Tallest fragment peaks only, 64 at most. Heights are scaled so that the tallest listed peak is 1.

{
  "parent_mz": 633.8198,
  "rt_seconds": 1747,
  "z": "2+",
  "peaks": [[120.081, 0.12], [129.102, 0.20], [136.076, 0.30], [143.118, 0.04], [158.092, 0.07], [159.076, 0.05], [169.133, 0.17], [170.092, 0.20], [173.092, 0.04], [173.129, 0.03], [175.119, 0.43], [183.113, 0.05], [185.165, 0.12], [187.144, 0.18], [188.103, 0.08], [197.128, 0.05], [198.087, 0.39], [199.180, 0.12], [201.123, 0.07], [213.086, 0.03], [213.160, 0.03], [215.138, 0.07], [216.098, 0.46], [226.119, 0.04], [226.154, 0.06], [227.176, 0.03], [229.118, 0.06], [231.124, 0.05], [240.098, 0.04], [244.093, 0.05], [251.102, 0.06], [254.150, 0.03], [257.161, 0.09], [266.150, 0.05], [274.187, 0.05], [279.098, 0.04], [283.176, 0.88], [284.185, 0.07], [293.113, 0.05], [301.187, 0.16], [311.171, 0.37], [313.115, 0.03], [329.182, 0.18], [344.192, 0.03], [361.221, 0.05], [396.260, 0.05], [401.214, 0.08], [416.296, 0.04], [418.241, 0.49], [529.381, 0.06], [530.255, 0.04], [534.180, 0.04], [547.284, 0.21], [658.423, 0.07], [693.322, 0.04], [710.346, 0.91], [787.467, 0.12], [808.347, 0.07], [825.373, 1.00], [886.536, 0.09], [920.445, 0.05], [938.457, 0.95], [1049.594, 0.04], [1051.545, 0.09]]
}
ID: GGTIIDYEGSVR - 0.99
Modifications: none; Calculated monoisotopic mass: 1265.6252 Da; Matched intensity: 72%; Cleavages seen: 9 of 11; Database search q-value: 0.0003; From protein: UTP--glucose-1-phosphate uridylyltransferase (AA0117_g7352, A0A177DF97)
Fragment ions: 175.12 = y1 +R, 274.19 = y2 +V, 361.22 = y3 +S, 418.24 = y4 +G, 547.28 = y5 +E, 710.35 = y6 +Y, 825.37 = y7 +D, 938.46 = y8 +I, 1051.55 = y9 +I, 216.10 = b3 +GGT, 329.18 = b4 +I, 158.09 = y1-NH3, 257.16 = y2-NH3, 344.19 = y3-NH3, 401.21 = y4-NH3, 530.26 = y5-NH3, 693.32 = y6-NH3, 808.35 = y7-NH3, 920.45 = y8-H2O, 198.09 = b3-H2O, 311.17 = b4-H2O, 188.10 = a3, 301.19 = a4, 159.08 = internal GT, 187.14 = internal TI-CO, 197.13 = internal TI-H2O, 199.18 = internal II-CO, 201.12 = internal ID-CO, 215.14 = internal TI, 227.18 = internal II, 229.12 = internal ID, 251.10 = internal DY-CO, 279.10 = internal DY, 293.11 = internal YE, 136.08 = Y immonium

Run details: Sample details: organism: Alternaria alternata; material: resting conidia. Proteins were cut into peptides with trypsin. The mass spectrometer was Q Exactive.